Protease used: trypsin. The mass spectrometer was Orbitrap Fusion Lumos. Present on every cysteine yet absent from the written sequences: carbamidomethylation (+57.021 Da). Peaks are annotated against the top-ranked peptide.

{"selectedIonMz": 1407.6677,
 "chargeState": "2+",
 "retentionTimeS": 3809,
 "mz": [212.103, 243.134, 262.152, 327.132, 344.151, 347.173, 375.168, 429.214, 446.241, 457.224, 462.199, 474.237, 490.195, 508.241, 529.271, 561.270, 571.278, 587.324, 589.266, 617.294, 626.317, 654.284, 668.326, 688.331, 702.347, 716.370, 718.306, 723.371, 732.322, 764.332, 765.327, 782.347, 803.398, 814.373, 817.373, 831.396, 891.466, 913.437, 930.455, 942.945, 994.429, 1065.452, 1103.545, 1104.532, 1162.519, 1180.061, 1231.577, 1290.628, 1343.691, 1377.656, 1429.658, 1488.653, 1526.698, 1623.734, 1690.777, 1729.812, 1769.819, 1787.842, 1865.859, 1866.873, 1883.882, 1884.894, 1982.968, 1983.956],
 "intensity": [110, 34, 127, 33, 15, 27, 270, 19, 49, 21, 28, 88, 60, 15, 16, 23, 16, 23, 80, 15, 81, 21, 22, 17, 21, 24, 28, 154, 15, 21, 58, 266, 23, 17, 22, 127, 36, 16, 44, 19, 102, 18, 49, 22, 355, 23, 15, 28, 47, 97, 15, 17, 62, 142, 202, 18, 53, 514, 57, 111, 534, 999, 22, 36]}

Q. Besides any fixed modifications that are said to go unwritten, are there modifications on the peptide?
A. No reportable modification.

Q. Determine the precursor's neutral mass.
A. Taking the proton mass 1.00728 off the m/z and then multiplying by 2 gives 2813.321 Da.

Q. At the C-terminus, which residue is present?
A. R = arginine.

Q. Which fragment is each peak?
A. 212.103 -> int(PN), 243.134 -> b(2), 262.152 -> y(2), 327.132 -> int(DPN), 375.168 -> int(PNY), 457.224 -> b(4), 474.237 -> int(PNYV), 490.195 -> int(DPNY), 508.241 -> int(PPPSE), 626.317 -> int(PPSESK), 654.284 -> y(6), 668.326 -> b(6), 764.332 -> y(7)-H2O, 765.327 -> y(7)-NH3, 782.347 -> y(7), 803.398 -> a(7), 814.373 -> b(7)-NH3, 831.396 -> b(7), 913.437 -> b(8)-NH3, 930.455 -> b(8), 942.945 -> y(18) 2+, 994.429 -> y(9), 1065.452 -> y(10), 1162.519 -> y(11), 1290.628 -> y(12), 1377.656 -> y(13), 1488.653 -> y(14)-H2O, 1690.777 -> y(16), 1769.819 -> y(17)-H2O, 1787.842 -> y(17), 1866.873 -> y(18)-H2O, 1884.894 -> y(18), 1983.956 -> y(19)

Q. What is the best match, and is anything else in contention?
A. IEVDPNYVPPPSESKPAPDQGYGDSR
Match probability: 99%

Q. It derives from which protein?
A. Uncharacterized protein (g.21489, A0A1B6GVQ4, Cuerna arida), residues 157 to 182 (not unique: other genes encoding it, 1).

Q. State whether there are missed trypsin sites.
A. Missed cleavages: none.

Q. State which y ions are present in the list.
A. y2, y6, y7, y9, y10, y11, y12, y13, y16, y17, y18 and y19.

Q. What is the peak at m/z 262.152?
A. For m/z 262.152, the assignment is y(2): the last 2 residues (SR), charge 1+.